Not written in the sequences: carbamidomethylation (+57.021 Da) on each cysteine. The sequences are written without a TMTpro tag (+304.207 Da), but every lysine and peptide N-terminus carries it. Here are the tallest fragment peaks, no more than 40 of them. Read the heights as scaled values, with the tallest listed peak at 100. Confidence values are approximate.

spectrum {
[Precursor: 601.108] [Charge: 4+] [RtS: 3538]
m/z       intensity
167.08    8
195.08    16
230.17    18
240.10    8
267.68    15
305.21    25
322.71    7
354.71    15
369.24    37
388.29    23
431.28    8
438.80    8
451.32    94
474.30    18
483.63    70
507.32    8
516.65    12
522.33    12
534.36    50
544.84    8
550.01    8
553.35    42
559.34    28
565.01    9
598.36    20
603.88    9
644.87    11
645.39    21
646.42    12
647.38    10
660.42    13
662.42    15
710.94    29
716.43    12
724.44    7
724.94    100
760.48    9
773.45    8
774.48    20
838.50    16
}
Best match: RKPDTIEVQQM[Oxidation]K [99%]
Chemical formula: C86[13C]21H184N22[15N]6O30S
Calculated monoisotopic mass: 2400.3981 Da
Matched intensity: 70%
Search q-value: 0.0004
Peaks accounted for: 451.32 (y1); 598.36 (y2); 553.35 (b4++); 369.24 (b4+++); 603.88 (b5++); 660.42 (b6++); 724.94 (b7++); 483.63 (b7+++); 774.48 (b8++); 516.65 (b8+++); 838.50 (b9++); 559.34 (b9+++); 534.36 (y2-CH4SO); 662.42 (y3-CH4SO); 438.80 (b2-NH3++); 544.84 (b4-NH3++); 716.43 (b7-NH3++); 645.39 (int KPD); 305.21 (tag ion)

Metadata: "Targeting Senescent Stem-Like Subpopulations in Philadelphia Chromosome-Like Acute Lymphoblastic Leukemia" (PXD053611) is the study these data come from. Organism(s): Mus musculus. Experimental condition: run type: fraction series; material: leukemia cells from xenograft; health: CRLF2-rearranged Ph-like B-cell acute lymphoblastic leukemia; treatment: ruxolitinib in vivo; extract: TiO2 phosphopeptide enrichment; mixed channels: ruxolitinib 0, 3, 7, 28, 56 days in two xenograft models; fraction: 13. Peptides were generated by digestion with trypsin. Spectra were recorded on Q Exactive HF using HCD fragmentation.